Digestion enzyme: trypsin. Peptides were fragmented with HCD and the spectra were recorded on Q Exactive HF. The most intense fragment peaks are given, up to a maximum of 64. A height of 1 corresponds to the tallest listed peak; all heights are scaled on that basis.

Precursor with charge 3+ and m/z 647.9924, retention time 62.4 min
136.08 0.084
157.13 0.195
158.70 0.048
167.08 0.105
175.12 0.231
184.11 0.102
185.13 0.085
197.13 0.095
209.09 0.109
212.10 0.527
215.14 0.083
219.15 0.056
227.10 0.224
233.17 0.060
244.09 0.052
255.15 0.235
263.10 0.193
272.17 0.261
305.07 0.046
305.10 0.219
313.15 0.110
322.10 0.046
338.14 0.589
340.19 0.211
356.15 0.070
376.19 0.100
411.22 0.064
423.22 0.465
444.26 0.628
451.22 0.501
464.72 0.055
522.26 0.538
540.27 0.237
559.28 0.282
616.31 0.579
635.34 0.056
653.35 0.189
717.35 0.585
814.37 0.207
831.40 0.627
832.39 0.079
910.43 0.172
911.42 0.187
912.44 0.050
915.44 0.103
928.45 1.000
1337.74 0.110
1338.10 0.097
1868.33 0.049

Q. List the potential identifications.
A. EPEIALFDVPNTGDATPR
Reliability: high

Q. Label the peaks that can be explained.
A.
157.13: internal IA-CO
175.12: y1+
184.11: internal PN-CO
185.13: internal IA
197.13: internal VP
209.09: b2-H2O+
212.10: internal PN
227.10: b2+
244.09: internal GDA
255.15: y2-NH3+
263.10: internal FD
272.17: y2+
313.15: internal PNT
338.14: b3-H2O+
340.19: internal PEI
356.15: b3+
376.19: internal LFD
411.22: internal PEIA
444.26: y4+
451.22: b4-H2O+
464.72: y9++
522.26: b5-H2O+
540.27: b5+
559.28: y5+
616.31: y6+
635.34: b6-H2O+
653.35: b6+
717.35: y7+
814.37: y8-NH3+
831.40: y8+
910.43: y9-H2O+
911.42: y9-NH3+
915.44: b8+
928.45: y9+

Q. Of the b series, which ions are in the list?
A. b2, b3, b5, b6 and b8.